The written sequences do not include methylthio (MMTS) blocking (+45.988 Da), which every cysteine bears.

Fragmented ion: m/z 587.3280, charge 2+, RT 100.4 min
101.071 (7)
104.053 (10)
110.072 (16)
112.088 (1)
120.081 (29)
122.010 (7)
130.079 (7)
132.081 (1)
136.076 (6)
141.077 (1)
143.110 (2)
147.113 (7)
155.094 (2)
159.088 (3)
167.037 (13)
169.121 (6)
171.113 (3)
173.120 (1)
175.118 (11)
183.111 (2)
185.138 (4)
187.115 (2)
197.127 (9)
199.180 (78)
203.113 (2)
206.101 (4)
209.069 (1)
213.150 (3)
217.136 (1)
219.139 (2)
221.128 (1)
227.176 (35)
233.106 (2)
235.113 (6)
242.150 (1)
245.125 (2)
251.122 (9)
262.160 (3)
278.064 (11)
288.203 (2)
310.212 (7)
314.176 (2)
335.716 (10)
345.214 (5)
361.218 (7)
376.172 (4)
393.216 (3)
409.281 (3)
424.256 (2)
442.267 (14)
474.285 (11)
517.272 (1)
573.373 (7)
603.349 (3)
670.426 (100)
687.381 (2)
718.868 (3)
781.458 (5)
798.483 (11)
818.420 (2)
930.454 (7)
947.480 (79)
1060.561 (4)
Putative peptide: LICQPVIVSR
Posterior probability: 0.99
Competing matches: nothing close
Calculated mass: 1172.6410 Da
Error: +0.4 ppm
Explained intensity: 66%
Bonds covered: 7 of 9
Source protein: C11orf54 homolog (C11orf54, A0A8V0Y7M7)
Protein positions: 248-257
Observed mass: 1172.641 Da
Peptide ends: one end was not made by the enzyme
Residues whose order the peaks leave open: V6-I7, V8-S9
Labelled peaks: 101.07 = imm. Q; 112.09 = imm. R-NH3; 175.12 = y1+; 197.13 = PV internal; 199.18 = a2+; 227.18 = b2+; 245.13 = y2-NH3+; 278.06 = CQ internal; 310.21 = PVI internal; 335.72 = y6++; 361.22 = y3+; 376.17 = b3+; 409.28 = PVIV internal; 573.37 = y5+; 670.43 = y6+; 781.46 = y7-NH3+; 798.48 = y7+; 930.45 = y8-NH3+; 947.48 = y8+; 1060.56 = y9+

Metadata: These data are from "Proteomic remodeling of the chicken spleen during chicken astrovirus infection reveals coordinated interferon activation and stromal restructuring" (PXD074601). The sample analysed here came from Gallus gallus. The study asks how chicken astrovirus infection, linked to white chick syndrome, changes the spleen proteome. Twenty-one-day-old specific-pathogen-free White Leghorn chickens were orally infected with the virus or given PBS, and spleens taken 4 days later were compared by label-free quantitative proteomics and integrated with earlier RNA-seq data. Sample conditions: strain: specific-pathogen-free White Leghorn; material: spleen; time: 4 days post-infection. The proteins underwent trypsin digestion. The experiment used Q Exactive as its mass spectrometer.